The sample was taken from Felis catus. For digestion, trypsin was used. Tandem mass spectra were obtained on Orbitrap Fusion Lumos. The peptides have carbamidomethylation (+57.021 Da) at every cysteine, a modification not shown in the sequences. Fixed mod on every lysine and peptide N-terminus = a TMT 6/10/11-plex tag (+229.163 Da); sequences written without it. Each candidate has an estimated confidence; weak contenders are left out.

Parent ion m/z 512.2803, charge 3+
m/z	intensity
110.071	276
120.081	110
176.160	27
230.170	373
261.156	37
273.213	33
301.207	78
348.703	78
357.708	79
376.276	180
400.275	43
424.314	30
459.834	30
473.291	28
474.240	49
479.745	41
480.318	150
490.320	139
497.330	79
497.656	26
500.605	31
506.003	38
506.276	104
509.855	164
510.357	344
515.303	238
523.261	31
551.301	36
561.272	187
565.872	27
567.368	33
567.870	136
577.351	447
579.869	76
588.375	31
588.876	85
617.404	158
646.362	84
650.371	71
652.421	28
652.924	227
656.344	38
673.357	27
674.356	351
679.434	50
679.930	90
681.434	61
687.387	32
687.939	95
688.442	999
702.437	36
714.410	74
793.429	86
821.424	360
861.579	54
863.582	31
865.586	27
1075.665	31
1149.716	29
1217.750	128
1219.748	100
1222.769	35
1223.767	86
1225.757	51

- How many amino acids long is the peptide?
  Peptide length = 9 residues.

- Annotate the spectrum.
  y1 +K = 376.276, y2 +N = 490.320, y3 +S = 577.351, y4 +H = 714.410, y4²⁺ = 357.708, b2 +DE = 474.240, b3 +S = 561.272, b4 +L = 674.356, b5 +F = 821.424, b6²⁺ +H = 479.745, b7²⁺ +S = 523.261, y2-NH3 = 473.291, y4-H2O²⁺ = 348.703, b4-H2O = 656.344, a4 = 646.362, a5 = 793.429, precursor-H2O³⁺ = 506.276, immonium H = 110.071, immonium F = 120.081, tag ion = 230.170

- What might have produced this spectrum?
  DESLFHSNK
Conf.: firm, 99%

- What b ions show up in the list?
  b2, b3, b4, b5, b6 and b7.